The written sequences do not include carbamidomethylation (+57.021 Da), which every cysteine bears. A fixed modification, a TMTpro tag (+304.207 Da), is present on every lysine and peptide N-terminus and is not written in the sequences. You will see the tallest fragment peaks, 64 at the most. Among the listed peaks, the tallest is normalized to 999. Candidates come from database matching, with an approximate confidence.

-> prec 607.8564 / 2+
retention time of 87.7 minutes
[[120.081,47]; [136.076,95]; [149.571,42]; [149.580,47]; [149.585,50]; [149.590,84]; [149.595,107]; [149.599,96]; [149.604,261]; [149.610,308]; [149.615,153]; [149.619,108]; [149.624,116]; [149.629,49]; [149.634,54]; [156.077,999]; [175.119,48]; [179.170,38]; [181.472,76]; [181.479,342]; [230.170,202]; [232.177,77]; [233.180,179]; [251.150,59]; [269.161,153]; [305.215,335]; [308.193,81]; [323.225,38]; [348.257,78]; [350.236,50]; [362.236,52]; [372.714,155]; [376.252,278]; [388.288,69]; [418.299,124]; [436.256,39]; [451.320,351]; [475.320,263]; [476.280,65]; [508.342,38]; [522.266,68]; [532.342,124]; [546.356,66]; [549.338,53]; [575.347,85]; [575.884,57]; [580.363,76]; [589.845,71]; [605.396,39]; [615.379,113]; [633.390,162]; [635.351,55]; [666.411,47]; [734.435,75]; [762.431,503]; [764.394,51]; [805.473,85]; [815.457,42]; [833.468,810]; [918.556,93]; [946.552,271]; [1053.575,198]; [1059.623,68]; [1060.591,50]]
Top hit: AVGTEALIH
Certainty: firm
Elemental formula: C48[13C]7H92N12[15N]2O16 | Precursor error: -0.7 ppm | Share of listed intensity explained: 49% | Bond coverage: 8 of 8 | Neutral mass: 1213.698 Da | Termini: one end was not made by the enzyme
Fragment ions:
156.077: y1
833.468: b6
762.431: b5
305.215: whole tag
376.252: b1
946.552: b7
475.320: b2
633.390: b4
269.161: y2
532.342: b3
615.379: b4-H2O
918.556: a7
805.473: a6
348.257: a1
734.435: a5
251.150: y2-H2O
815.457: b6-H2O
605.396: a4

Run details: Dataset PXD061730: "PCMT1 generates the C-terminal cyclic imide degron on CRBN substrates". Species listed for the study: Homo sapiens and Mus musculus. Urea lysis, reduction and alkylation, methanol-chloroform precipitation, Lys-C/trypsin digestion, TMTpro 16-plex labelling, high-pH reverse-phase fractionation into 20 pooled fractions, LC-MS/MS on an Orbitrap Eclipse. Experimental condition: run type: fraction series; material: hippocampus; tmt channels: wild type and Crbn knockout mice (4 each); fraction: 4. Digested with trypsin. Mass spectrometer Orbitrap Eclipse, fragmentation HCD.